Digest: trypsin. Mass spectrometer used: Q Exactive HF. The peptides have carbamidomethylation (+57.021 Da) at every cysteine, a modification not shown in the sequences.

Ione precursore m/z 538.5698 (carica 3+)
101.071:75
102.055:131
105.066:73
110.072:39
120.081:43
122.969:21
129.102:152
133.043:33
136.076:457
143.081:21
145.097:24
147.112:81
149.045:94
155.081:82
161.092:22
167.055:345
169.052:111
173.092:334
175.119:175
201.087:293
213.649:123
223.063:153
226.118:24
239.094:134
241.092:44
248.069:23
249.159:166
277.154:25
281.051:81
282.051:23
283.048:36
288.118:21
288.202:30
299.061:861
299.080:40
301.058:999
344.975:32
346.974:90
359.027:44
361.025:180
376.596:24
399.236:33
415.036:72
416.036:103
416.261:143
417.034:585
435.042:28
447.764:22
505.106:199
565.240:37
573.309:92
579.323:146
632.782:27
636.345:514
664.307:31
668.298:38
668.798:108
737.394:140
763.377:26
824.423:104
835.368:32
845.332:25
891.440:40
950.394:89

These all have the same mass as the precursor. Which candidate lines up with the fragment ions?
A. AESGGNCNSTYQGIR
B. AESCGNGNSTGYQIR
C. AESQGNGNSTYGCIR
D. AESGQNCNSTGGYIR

B, AESCGNGNSTGYQIR. Per candidate, the matched b and y ions number 7 for A, 9 for B, 5 for C and 4 for D.

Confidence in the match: 99%
Peak labels: 175.119 is y1+; 288.202 is y2+; 416.261 is y3+; 579.323 is y4+; 636.345 is y5+; 737.394 is y6+; 824.423 is y7+; 201.087 is b2+; 288.118 is b3+; 399.236 is y3-NH3+; 173.092 is a2+; 101.071 is imm(Q); 102.055 is imm(E); 133.043 is imm(C(cam)); 136.076 is imm(Y)
Probably mixed in: YLAADKDGNVTCER, charge 3, m/z 537.92; its peaks: 277.154 is b2+; 565.240 is y4+; 664.307 is y5+; 835.368 is y7+; 950.394 is y8+